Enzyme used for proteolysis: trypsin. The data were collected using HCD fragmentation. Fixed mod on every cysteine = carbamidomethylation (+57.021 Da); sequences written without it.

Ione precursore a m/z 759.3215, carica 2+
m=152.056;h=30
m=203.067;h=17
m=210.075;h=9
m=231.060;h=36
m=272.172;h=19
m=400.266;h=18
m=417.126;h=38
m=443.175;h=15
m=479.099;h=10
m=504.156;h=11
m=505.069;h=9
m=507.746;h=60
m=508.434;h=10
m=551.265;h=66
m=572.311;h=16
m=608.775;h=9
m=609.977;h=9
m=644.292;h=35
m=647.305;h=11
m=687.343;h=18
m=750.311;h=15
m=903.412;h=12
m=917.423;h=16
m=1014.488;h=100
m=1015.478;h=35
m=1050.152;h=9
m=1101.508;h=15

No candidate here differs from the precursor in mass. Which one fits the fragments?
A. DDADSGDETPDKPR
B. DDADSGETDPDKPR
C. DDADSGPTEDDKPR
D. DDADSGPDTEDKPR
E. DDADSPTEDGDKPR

Candidate E.

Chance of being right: 99%
Assigned peaks: y9 = 1014.488 | y10^2 = 551.265 | y9^2 = 507.746 | b4 = 417.126 | b2 = 231.060 | y12^2 = 644.292 | y2 = 272.172 | y3 = 400.266 | y6 = 687.343 | a2 = 203.067 | y8 = 917.423 | y5 = 572.311 | int. PTED = 443.175 | parent-H2O^2 = 750.311 | y10 = 1101.508 | b5 = 504.156 | y11^2 = 608.775